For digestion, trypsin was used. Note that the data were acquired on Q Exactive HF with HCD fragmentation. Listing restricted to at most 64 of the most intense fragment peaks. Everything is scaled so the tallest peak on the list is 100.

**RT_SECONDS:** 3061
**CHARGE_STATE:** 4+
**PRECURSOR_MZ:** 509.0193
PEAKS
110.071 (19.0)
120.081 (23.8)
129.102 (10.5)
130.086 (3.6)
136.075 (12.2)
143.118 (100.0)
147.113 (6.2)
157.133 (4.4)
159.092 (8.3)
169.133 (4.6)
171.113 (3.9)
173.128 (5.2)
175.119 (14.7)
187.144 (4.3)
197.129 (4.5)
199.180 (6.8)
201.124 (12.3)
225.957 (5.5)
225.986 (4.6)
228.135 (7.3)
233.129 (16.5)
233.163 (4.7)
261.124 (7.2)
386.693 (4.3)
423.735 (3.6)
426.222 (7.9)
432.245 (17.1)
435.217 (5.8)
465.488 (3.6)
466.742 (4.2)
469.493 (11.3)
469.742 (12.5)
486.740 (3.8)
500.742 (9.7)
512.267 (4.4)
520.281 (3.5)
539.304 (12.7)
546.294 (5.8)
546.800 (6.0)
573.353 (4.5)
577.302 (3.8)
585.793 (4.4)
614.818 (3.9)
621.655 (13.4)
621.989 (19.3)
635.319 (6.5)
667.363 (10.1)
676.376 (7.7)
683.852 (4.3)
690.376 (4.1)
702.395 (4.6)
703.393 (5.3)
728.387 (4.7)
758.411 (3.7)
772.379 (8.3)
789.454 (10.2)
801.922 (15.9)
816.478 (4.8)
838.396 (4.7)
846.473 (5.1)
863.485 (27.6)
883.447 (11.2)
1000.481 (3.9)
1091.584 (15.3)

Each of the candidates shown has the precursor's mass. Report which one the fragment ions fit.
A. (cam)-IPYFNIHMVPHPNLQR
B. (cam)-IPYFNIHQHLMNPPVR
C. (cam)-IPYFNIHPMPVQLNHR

Answer: C
b and y ions matched to peaks: 10 for A, 9 for B and 16 for C.

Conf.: fairly confident
Matched peaks: 110.07: imm(H), 120.08: imm(F), 136.08: imm(Y), 143.12: a1, 169.13: internal PV-CO, 171.11: b1, 175.12: y1, 197.13: internal PV, 228.14: internal NI, 233.13: internal PY-CO, 261.12: internal PY, 423.74: y7-NH3^2, 426.22: y3, 432.25: y7^2, 539.30: y4, 546.29: y9^2, 546.80: y9^2 M+1, 585.79: b9^2, 614.82: y10^2, 621.66: y15^3, 621.99: y15^3 M+1, 635.32: internal PYFNI, 667.36: y5, 683.85: b11^2, 728.39: y12^2, 772.38: internal PYFNIH, 801.92: y13^2, 863.49: y7, 883.45: y14^2, 1091.58: y9